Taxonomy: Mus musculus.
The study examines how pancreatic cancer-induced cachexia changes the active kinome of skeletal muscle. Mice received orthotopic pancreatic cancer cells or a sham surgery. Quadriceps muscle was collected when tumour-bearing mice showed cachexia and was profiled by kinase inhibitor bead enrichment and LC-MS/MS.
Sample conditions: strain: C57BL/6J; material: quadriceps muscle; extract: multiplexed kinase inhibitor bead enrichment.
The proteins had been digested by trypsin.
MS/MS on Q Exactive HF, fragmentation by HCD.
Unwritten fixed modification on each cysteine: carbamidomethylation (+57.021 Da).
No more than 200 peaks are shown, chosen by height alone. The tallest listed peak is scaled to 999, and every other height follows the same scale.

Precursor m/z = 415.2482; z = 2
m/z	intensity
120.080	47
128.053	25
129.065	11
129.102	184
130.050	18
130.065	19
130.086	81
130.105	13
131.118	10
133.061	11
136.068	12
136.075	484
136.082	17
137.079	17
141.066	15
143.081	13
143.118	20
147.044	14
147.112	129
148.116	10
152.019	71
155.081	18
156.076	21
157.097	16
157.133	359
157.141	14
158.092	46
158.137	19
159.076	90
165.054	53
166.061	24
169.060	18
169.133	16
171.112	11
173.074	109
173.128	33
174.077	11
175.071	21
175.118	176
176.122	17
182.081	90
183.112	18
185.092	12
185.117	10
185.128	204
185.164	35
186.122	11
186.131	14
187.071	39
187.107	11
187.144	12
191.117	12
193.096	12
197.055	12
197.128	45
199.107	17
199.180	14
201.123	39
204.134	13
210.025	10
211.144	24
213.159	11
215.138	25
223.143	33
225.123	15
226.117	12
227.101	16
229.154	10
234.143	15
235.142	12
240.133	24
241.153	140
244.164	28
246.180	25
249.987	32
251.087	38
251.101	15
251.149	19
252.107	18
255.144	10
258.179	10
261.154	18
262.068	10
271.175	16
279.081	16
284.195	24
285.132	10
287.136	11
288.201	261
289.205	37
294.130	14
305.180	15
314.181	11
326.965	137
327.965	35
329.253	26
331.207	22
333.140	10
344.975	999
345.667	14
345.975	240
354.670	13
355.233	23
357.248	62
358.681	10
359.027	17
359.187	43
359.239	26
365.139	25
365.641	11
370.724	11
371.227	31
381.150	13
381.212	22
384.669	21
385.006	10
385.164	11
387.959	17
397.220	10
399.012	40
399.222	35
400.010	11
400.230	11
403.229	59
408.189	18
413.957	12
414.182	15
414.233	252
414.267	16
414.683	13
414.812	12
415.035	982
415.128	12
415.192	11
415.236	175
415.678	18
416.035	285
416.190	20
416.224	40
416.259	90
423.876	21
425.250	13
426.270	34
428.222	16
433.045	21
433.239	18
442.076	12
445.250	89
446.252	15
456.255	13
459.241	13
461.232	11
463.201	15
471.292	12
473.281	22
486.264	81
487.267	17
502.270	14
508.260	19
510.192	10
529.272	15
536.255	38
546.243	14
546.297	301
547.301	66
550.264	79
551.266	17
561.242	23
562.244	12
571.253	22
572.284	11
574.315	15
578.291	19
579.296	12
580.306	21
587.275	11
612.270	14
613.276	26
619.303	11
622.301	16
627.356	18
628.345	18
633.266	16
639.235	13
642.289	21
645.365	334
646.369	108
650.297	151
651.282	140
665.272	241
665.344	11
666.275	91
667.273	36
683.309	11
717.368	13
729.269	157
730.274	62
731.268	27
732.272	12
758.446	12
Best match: ALVTNGVR [0.98]
Calculated monoisotopic mass: 828.4818 Da; Explained intensity: 18%; Termini: one end was not made by the enzyme; Order not shown by the fragments: G6-V7
Assignments: 157.13 (a(2)), 158.09 (y(1)-NH3), 158.14 (a(2) 13C), 175.12 (y(1)), 176.12 (y(1) 13C), 185.13 (b(2)), 186.13 (b(2) 13C), 284.20 (b(3)), 314.18 (y(3)-NH3), 331.21 (y(3)), 370.72 (y(7)-H2O 2+), 428.22 (y(4)-NH3), 445.25 (y(4)), 446.25 (y(4) 13C), 529.27 (y(5)-NH3), 546.30 (y(5)), 547.30 (y(5) 13C), 627.36 (y(6)-H2O), 628.35 (y(6)-NH3), 645.37 (y(6)), 646.37 (y(6) 13C), 758.45 (y(7))